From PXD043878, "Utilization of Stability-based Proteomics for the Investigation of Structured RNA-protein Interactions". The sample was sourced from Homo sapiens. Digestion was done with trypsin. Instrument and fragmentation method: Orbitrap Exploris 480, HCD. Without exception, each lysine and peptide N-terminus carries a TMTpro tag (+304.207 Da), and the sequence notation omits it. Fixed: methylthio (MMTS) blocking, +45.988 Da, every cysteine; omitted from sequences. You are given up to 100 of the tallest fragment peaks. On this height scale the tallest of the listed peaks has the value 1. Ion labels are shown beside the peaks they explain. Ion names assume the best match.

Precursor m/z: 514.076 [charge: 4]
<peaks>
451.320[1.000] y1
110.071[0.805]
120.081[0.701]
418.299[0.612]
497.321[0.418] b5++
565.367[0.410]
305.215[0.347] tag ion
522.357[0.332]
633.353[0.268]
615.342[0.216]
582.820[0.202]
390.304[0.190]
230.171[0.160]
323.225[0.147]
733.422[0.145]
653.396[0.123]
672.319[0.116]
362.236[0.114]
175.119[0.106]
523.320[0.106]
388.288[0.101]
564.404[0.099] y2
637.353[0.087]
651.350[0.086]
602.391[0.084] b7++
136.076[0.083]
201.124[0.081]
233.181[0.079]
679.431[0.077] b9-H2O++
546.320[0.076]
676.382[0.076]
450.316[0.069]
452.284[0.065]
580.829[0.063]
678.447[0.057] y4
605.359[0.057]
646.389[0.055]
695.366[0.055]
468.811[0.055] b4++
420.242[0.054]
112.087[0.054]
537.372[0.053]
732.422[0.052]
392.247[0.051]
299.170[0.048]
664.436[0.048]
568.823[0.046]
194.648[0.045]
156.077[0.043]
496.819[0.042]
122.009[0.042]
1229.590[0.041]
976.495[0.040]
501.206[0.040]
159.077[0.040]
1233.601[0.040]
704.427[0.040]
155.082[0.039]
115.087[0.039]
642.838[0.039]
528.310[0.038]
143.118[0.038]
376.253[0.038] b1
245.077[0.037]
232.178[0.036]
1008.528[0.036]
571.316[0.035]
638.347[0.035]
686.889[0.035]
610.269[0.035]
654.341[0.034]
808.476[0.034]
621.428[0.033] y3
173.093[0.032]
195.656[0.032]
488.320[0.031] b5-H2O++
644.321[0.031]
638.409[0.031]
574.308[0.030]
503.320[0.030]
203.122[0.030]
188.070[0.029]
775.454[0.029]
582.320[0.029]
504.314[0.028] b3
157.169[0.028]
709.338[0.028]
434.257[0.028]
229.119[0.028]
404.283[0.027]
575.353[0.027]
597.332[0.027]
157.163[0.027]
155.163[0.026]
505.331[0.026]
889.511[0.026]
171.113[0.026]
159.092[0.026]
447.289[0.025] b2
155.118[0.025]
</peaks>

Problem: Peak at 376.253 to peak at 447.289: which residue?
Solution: Peak-to-peak difference 71.036; matches alanine (A), residue mass 71.037.

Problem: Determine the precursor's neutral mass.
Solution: 2052.275 Da. Working: subtract the proton mass 1.00728 from the m/z, then multiply by 4.

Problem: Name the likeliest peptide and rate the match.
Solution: AAGKGPLATGGIK 0.99

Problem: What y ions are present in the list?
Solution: y1, y2, y3 and y4.

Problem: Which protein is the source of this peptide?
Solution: Translation machinery-associated protein 7 (TMA7, Q9Y2S6), residues 47 to 59.

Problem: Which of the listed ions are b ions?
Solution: b1, b2, b3, b4, b5 and b7.